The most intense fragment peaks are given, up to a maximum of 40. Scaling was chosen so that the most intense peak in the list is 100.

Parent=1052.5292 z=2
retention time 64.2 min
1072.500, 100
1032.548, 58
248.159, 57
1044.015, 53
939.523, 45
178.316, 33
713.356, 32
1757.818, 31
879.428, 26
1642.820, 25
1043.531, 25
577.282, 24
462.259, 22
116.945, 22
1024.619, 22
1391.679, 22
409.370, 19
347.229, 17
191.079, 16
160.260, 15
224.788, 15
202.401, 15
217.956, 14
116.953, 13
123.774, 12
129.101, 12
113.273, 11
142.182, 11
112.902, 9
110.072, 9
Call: NIEEARPFDQLTIDDVTK [high]
PTMs: none; Molecular formula: C91H146N24O33; Theoretical neutral mass: 2103.0484 Da; Backbone bonds with an ion: 6 of 17; Measured neutral mass: 2103.044 Da
Fragment matches: [(129.101, "y1-H2O"), (248.159, "y2"), (347.229, "y3"), (462.259, "y4"), (577.282, "y5"), (713.356, "b6"), (879.428, "b15^2+"), (1032.548, "y9"), (1043.531, "p-H2O^2+"), (1044.015, "p-NH3^2+"), (1072.500, "b9"), (1391.679, "y12"), (1642.820, "b14"), (1757.818, "b15")]

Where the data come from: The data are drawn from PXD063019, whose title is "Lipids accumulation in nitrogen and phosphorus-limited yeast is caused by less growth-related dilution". The study's record names Yarrowia lipolytica and Rhodotorula toruloides. Conditions of this sample: strain: IFO0880; material: cells; method: label-free data-dependent acquisition, Orbitrap Fusion Lumos. Enzyme: trypsin. The method of fragmentation was HCD.